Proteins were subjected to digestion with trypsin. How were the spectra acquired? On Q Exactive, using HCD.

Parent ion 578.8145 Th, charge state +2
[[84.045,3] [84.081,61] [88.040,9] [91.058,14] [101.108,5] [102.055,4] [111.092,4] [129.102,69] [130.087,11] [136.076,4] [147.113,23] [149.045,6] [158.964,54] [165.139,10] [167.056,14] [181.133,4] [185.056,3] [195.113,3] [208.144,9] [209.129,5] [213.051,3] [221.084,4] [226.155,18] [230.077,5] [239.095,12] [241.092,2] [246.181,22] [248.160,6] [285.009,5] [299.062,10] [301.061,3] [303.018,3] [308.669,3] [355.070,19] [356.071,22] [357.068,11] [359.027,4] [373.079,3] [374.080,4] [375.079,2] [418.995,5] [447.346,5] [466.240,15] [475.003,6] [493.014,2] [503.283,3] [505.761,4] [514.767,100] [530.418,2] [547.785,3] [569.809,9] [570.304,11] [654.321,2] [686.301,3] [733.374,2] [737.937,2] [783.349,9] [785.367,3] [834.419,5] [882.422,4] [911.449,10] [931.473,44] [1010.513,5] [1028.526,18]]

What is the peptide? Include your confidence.
KPPTTEQEVK
Est. probability: 0.99

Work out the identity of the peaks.
Imm-E-H2O 84.045; Imm-K-NH3 84.081; a1 101.108; Imm-E 102.055; y1-H2O 129.102; y1-NH3 130.087; y1 147.113; internal-PP 195.113; b2-H2O 208.144; b2-NH3 209.129; b2 226.155; y2 246.181; y8²⁺ 466.240; y4 503.283; b9²⁺ 505.761; y9²⁺ 514.767; p-H2O²⁺ 569.809; p-NH3²⁺ 570.304; internal-PTTEQE 686.301; y6 733.374; y7 834.419; b8 911.449; y8 931.473; b9 1010.513; y9 1028.526

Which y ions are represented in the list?
y1, y2, y4, y6, y7, y8 and y9.

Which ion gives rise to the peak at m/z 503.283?
m/z 503.283: y4, the last 4 residues (QEVK), charge 1+.

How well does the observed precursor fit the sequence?
m/z (calc) = 578.8141; error = +0.8 ppm.